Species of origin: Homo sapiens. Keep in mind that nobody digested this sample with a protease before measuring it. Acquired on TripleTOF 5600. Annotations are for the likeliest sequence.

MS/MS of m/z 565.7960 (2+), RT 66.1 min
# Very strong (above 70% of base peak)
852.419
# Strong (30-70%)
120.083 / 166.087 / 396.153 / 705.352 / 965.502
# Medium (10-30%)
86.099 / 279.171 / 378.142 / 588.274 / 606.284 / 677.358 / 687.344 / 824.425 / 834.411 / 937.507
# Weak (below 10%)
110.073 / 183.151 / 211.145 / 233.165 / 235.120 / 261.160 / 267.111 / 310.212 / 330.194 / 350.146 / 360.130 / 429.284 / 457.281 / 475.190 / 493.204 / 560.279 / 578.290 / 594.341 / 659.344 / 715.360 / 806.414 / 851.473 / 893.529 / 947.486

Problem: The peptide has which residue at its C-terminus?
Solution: It is phenylalanine (F).

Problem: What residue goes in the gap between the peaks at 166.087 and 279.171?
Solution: The peaks are 113.084 apart, matching leucine or isoleucine (L/I) with residue mass 113.084.

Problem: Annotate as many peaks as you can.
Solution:
166.087 → y1 +F
279.171 → y2 +L
396.153 → b3 +EEH
493.204 → b4 +P
606.284 → b5 +L
705.352 → b6 +V
852.419 → b7 +F
965.502 → b8 +L
261.160 → y2-H2O
378.142 → b3-H2O
475.190 → b4-H2O
588.274 → b5-H2O
687.344 → b6-H2O
834.411 → b7-H2O
947.486 → b8-H2O
578.290 → a5
677.358 → a6
824.425 → a7
937.507 → a8
211.145 → int PL
235.120 → int HP
310.212 → int PLV
457.281 → int PLVF
86.099 → imm. L/I
110.073 → imm. H
120.083 → imm. F

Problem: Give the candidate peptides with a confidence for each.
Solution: EEHPLVFLF
Estimated probability: 0.99

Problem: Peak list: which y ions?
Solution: y1 and y2.

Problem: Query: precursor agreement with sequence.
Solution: Expected m/z 565.7977; deviation -3.0 ppm.

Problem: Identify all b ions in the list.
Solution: b3, b4, b5, b6, b7 and b8.